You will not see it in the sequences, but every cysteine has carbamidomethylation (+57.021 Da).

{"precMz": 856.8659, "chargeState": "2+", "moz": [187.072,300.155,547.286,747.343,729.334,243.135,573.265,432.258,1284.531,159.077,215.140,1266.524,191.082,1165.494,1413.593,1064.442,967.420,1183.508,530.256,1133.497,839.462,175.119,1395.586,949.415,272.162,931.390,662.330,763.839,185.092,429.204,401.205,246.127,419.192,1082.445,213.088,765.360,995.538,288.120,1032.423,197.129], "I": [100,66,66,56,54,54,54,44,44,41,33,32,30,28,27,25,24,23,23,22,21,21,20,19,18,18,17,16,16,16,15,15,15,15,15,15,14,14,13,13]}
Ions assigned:
  432.258 y3 +REK
  547.286 y4 +D
  765.360 y5 +W(+31.99)
  967.420 y7 +SD
  1082.445 y8 +D
  1183.508 y9 +T
  1284.531 y10 +T
  1413.593 y11 +E
  763.839 y12++ +I
  187.072 b2 +GE
  300.155 b3 +I
  429.204 b4 +E
  530.256 b5 +T
  747.343 y5-H2O
  949.415 y7-H2O
  1064.442 y8-H2O
  1165.494 y9-H2O
  1266.524 y10-H2O
  1395.586 y11-H2O
  159.077 a2
  272.162 a3
  401.205 a4
  215.140 internal-EI-CO
  243.135 internal-EI
First choice: GEIETTDSDW(+31.99)DREK
Posterior probability: 0.90
Modifications: dioxidation on W10
Error: -0.0 ppm
Matched intensity: 70%
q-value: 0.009
Protein's organism: Streptomyces rimosus
Observed mass: 1711.717 Da

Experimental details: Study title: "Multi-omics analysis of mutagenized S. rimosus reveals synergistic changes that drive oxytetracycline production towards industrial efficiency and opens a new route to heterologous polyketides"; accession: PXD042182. The sample was prepared from Streptomyces rimosus subsp. rimosus. The sample: material: cells. Peptides were generated by digestion with trypsin. Note that the instrument was Q Exactive HF. Peaks come from MaxQuant's processed lists, in which most multiply charged fragments are given as 1+.